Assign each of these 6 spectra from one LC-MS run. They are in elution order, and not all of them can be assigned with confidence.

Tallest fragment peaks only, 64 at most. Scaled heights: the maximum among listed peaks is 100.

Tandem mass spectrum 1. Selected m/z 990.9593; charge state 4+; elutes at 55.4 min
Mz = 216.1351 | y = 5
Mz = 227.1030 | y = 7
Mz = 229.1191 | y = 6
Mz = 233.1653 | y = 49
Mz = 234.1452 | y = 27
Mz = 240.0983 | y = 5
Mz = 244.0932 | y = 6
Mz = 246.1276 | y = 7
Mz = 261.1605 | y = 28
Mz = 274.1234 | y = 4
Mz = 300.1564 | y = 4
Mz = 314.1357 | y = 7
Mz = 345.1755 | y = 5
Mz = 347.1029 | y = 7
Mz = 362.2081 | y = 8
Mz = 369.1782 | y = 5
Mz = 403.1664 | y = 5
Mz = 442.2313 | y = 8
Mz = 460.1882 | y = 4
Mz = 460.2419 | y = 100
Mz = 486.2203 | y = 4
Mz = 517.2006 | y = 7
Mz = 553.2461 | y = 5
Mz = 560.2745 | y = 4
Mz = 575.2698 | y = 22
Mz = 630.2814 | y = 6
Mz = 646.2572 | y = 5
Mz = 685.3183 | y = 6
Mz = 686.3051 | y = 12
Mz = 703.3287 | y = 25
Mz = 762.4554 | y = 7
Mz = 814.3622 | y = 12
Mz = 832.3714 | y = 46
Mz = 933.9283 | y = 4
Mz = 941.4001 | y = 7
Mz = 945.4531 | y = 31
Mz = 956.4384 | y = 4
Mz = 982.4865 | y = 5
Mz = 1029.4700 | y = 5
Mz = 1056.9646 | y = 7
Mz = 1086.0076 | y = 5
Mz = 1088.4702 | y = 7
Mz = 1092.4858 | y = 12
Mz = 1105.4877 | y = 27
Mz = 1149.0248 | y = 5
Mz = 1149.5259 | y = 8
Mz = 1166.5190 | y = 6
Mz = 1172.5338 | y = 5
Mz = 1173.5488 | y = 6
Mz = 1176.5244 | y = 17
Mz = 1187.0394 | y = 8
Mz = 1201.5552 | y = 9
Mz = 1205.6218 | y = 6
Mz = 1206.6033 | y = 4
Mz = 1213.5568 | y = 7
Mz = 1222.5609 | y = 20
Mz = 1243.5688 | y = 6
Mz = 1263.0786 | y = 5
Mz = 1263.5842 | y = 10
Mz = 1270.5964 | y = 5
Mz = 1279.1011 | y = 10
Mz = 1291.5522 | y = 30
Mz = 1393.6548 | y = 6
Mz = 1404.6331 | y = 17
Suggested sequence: LFTSESVNEGHPDKLC[+57.0215]DQISDAILDAC[+57.0215]LEQDPESK
Chance of being right: 99%
Other candidates: nothing close
PTMs: carbamidomethylation on C16 and carbamidomethylation on C27
Formula: C166H262N44O64S2
Measured neutral mass: 3959.808 Da
Termini: one end was not made by the enzyme
Annotation: 234.1452 y2, 460.2419 y4, 575.2698 y5, 703.3287 y6, 832.3714 y7, 945.4531 y8, 1105.4877 y9, 553.2461 y9(2+), 1176.5244 y10, 1291.5522 y11, 1404.6331 y12, 261.1605 b2, 362.2081 b3, 1201.5552 b11, 1029.4700 b18(2+), 1086.0076 b19(2+), 1187.0394 b21(2+), 1222.5609 b22(2+), 1279.1011 b23(2+), 216.1351 y2-18, 345.1755 y3-18, 442.2313 y4-18, 685.3183 y6-18, 686.3051 y6-17, 814.3622 y7-18, 1088.4702 y9-17, 560.2745 b5-18, 956.4384 b17-18(2+), 1213.5568 b22-18(2+), 1270.5964 b23-17(2+), 233.1653 a2, 227.1030 internal-PE, 229.1191 internal-LD, 244.0932 internal-NE, 246.1276 internal-LC[+57.0215]-28, 274.1234 internal-LC[+57.0215], 300.1564 internal-DAI, 314.1357 internal-PES, 347.1029 internal-DAC[+57.0215], 403.1664 internal-C[+57.0215]LE, 460.1882 internal-LDAC[+57.0215], 486.2203 internal-LEQD

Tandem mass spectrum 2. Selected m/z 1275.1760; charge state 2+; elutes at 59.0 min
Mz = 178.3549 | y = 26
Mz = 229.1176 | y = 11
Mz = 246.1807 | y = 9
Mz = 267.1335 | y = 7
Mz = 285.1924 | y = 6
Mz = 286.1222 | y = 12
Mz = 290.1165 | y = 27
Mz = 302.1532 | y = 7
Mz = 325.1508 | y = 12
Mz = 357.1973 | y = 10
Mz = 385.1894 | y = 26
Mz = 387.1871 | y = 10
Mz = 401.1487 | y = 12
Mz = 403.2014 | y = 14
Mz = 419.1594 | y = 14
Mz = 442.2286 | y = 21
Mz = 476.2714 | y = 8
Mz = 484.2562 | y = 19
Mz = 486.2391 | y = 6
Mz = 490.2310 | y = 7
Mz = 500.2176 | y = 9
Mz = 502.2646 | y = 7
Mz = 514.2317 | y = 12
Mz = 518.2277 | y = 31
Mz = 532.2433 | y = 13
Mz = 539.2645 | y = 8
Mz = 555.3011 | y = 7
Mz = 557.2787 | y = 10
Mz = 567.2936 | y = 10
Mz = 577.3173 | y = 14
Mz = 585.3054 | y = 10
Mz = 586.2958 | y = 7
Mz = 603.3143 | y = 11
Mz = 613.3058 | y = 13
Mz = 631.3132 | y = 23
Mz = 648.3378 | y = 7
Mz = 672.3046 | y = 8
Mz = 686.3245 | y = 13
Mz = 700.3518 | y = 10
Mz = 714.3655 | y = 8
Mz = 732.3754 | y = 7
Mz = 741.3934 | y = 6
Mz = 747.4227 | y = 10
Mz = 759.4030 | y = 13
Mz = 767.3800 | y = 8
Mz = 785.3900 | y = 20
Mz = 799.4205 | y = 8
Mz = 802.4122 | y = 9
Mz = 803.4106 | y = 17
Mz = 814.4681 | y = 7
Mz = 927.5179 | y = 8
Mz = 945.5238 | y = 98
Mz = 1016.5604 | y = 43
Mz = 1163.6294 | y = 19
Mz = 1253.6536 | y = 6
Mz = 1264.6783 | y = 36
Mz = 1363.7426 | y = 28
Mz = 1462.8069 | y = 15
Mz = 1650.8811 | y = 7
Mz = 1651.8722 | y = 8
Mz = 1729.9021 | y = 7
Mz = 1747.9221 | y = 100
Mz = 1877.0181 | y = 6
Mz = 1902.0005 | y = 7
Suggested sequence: VETGMIK[+43.0058]PGMVVTFAPTGLTTEVK
Chance of being right: 90%
Other candidates: nothing close
PTMs: carbamylation on K7
Formula: C113H189N27O35S2
Measured neutral mass: 2548.337 Da
Annotation: 246.1807 y2, 476.2714 y4, 577.3173 y5, 747.4227 y7, 945.5238 y9, 1016.5604 y10, 1163.6294 y11, 1264.6783 y12, 1363.7426 y13, 1462.8069 y14, 1650.8811 y16, 1747.9221 y17, 229.1176 b2, 387.1871 b4, 518.2277 b5, 631.3132 b6, 802.4122 b7, 927.5179 y9-18, 1729.9021 y17-18, 1902.0005 y18-17, 500.2176 b5-18, 613.3058 b6-18, 785.3900 b7-17, 490.2310 a5, 603.3143 a6, 285.1924 internal-IK[+43.0058], 286.1222 internal-PGM, 290.1165 internal-TGM, 302.1532 internal-GMI, 385.1894 internal-PGMV, 403.2014 internal-TGMI, 419.1594 internal-ETGM, 484.2562 internal-PGMVV, 585.3054 internal-PGMVVT, 1651.8722 y16 M+1

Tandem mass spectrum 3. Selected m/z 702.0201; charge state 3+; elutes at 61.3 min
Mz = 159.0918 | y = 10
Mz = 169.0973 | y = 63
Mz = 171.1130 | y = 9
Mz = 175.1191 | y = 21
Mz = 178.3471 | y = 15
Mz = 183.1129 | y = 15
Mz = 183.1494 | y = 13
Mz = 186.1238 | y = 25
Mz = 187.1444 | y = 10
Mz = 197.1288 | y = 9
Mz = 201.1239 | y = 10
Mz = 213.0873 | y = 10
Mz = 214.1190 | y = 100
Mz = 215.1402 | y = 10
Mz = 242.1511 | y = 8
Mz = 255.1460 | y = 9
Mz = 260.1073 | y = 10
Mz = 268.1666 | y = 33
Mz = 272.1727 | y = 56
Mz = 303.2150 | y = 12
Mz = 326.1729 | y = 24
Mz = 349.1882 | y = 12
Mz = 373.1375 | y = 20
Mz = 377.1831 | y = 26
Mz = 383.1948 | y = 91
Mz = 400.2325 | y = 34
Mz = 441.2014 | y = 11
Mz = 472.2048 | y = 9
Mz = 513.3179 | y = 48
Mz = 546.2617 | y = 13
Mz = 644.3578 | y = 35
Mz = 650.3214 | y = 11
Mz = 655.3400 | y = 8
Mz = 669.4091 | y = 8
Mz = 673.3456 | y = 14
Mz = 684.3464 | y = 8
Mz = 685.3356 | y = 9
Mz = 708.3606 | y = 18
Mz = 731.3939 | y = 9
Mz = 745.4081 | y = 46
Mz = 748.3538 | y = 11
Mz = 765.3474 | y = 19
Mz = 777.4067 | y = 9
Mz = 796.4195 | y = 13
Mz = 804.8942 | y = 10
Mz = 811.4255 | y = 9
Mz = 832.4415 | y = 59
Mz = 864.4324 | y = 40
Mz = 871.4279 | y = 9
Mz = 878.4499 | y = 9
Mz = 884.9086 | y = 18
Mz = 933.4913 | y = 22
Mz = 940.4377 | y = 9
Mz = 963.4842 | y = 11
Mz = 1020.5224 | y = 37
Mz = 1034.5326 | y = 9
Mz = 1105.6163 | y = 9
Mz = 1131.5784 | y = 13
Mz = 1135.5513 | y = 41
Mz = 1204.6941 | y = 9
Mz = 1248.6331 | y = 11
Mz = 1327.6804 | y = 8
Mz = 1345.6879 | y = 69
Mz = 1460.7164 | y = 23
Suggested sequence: [+43.0058]-GIYPAVDPLDSTSTMLQPR
Chance of being right: 80%
Other candidates: nothing close
Measured neutral mass: 2103.038 Da
Annotation: 175.1191 y1, 272.1727 y2, 400.2325 y3, 513.3179 y4, 644.3578 y5, 745.4081 y6, 832.4415 y7, 933.4913 y8, 1020.5224 y9, 1135.5513 y10, 1248.6331 y11, 1345.6879 y12, 673.3456 y12(2+), 864.4324 y16(2+), 214.1190 b2, 377.1831 b3, 1460.7164 b14, 255.1460 y2-17, 1327.6804 y12-18, 186.1238 a2, 349.1882 a3, 169.0973 internal-PA, 171.1130 internal-AV, 213.0873 internal-DP, 242.1511 internal-LQ, 268.1666 internal-PAV, 326.1729 internal-DPL, 383.1948 internal-PAVD, 441.2014 internal-DPLD

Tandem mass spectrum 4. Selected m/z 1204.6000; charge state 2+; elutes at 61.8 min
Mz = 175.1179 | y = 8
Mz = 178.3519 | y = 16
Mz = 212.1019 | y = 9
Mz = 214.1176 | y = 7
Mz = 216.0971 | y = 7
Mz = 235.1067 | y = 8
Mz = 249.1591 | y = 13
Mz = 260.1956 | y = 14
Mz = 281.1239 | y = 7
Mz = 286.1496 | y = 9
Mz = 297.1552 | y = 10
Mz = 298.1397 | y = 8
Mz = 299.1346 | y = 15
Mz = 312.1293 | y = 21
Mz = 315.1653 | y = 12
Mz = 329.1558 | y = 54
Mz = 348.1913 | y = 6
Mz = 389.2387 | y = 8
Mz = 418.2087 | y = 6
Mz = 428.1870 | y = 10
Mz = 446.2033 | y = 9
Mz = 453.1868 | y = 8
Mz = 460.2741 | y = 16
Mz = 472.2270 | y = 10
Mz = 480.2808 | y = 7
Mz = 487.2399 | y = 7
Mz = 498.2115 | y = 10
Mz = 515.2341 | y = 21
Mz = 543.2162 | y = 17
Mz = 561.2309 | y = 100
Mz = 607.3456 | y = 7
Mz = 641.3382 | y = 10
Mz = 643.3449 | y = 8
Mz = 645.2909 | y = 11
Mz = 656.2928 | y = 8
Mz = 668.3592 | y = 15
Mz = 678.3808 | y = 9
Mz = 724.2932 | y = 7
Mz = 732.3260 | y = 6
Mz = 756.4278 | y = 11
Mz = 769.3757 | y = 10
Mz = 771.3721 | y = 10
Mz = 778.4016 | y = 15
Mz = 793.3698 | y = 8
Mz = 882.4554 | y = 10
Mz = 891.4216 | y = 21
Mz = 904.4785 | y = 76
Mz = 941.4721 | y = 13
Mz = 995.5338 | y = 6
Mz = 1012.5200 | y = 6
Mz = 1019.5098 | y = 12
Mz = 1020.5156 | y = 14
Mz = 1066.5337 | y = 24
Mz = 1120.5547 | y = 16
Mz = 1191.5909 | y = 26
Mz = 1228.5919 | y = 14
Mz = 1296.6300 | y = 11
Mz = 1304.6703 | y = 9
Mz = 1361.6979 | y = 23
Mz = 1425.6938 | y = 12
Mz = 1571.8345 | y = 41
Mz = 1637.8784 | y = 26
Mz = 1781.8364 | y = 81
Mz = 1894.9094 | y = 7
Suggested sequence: LYPGGSFDPLGLATDPEAFAELK
Chance of being right: 90%
Other candidates: nothing close
PTMs: none
Formula: C112H166N24O35
Measured neutral mass: 2407.185 Da
Termini: one end was not made by the enzyme
Annotation: 260.1956 y2, 389.2387 y3, 460.2741 y4, 607.3456 y5, 678.3808 y6, 904.4785 y8, 1019.5098 y9, 1120.5547 y10, 1191.5909 y11, 1304.6703 y12, 1361.6979 y13, 1571.8345 y15, 1066.5337 y21(2+), 249.1591 a2, 212.1019 internal-PGG, 298.1397 internal-PEA, 299.1346 internal-PGGS, 446.2033 internal-PGGSF, 561.2309 internal-PGGSFD, 645.2909 internal-PEAFAE, 1020.5156 y9 M+1

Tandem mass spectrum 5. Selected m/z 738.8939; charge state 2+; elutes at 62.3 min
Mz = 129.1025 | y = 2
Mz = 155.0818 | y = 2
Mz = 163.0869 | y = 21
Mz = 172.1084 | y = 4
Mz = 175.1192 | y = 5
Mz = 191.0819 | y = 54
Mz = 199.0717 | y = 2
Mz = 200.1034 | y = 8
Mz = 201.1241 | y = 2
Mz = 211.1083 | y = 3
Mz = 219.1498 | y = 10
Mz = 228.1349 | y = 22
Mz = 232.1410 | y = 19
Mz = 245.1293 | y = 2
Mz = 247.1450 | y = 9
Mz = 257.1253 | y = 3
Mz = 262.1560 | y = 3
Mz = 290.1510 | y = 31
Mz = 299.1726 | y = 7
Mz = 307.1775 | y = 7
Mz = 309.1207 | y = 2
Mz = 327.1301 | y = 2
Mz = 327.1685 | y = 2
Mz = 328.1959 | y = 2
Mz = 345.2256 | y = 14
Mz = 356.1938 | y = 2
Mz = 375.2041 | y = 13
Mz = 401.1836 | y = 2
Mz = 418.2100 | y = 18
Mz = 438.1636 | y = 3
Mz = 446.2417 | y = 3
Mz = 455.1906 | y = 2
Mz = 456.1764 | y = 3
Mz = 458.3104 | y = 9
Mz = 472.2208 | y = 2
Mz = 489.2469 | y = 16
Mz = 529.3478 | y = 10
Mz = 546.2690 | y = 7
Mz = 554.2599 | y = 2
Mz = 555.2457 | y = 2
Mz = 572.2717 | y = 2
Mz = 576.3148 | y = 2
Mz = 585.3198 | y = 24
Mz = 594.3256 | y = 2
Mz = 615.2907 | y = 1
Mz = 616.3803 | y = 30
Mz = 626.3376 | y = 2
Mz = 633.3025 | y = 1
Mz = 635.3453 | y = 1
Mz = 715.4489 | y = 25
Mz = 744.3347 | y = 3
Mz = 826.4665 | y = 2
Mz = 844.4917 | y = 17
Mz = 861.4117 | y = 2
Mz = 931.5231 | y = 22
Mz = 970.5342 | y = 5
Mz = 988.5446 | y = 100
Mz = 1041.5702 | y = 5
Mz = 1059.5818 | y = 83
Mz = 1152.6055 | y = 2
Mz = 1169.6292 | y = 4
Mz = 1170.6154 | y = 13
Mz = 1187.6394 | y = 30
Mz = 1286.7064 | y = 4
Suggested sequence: [+43.0058]-FVQAGSEVSALLGR
Chance of being right: 80%
Other candidates: nothing close
Measured neutral mass: 1475.773 Da
Annotation: 175.1192 y1, 232.1410 y2, 345.2256 y3, 458.3104 y4, 529.3478 y5, 616.3803 y6, 715.4489 y7, 844.4917 y8, 931.5231 y9, 988.5446 y10, 1059.5818 y11, 1187.6394 y12, 594.3256 y12(2+), 1286.7064 y13, 191.0819 b1, 290.1510 b2, 418.2100 b3, 489.2469 b4, 546.2690 b5, 633.3025 b6, 861.4117 b8, 328.1959 y3-17, 970.5342 y10-18, 1041.5702 y11-18, 1169.6292 y12-18, 1170.6154 y12-17, 585.3198 y12-18(2+), 635.3453 y13-17(2+), 401.1836 b3-17, 472.2208 b4-17, 615.2907 b6-18, 744.3347 b7-18, 163.0869 a1, 262.1560 a2, 172.1084 internal-QA-28, 200.1034 internal-QA, 228.1349 internal-VQ, 257.1253 internal-QAG, 299.1726 internal-VQA, 356.1938 internal-VQAG

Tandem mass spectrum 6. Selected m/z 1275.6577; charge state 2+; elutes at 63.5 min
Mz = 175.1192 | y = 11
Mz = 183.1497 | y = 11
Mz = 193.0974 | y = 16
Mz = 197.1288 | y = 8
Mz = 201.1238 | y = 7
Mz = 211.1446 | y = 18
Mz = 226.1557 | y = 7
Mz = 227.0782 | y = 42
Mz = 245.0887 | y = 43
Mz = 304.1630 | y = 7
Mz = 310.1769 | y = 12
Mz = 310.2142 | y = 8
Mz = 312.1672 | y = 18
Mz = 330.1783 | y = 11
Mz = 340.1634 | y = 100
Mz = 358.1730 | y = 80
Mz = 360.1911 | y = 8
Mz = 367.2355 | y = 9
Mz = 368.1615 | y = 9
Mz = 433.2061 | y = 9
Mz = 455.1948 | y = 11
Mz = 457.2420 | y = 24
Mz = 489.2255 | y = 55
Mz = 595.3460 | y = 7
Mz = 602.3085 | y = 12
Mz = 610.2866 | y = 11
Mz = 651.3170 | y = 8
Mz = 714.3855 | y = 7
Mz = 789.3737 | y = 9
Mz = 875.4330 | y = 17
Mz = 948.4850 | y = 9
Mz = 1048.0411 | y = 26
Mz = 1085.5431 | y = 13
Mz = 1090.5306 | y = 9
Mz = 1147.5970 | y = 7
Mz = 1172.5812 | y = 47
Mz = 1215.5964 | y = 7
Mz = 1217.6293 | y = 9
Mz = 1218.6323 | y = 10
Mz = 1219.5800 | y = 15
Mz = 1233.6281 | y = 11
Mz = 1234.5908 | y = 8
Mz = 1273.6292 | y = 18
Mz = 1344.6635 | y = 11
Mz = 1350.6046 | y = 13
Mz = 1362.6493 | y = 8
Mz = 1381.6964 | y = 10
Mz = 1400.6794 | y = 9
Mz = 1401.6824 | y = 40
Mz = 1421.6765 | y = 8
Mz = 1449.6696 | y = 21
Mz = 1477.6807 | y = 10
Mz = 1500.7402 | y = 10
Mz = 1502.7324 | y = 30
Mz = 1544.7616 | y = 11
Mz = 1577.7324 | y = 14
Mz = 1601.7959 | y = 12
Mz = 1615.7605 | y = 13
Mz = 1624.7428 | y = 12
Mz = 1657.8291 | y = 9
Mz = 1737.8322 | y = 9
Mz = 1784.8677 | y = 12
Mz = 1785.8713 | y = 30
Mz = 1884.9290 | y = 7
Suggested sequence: [+43.0058]-GGSLVPLVGIDVWEHAYYLQYK
Chance of being right: 40%
Other candidates: nothing close
Measured neutral mass: 2549.301 Da
Annotation: 310.1769 y2, 714.3855 y5, 948.4850 y7, 1085.5431 y8, 1400.6794 y10, 1784.8677 y14, 245.0887 b3, 358.1730 b4, 457.2420 b5, 227.0782 b3-18, 340.1634 b4-18, 1048.0411 b19-18(2+), 330.1783 a4, 310.2142 internal-LVP, 367.2355 internal-PLVG, 595.3460 internal-PLVGID

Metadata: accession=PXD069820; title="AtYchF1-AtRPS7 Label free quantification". The sample was prepared from Arabidopsis thaliana. Recorded for this sample: material: whole seedlings; time: 11 days old. Digestion of the proteins employed trypsin. These are HCD spectra acquired on Orbitrap Fusion Lumos.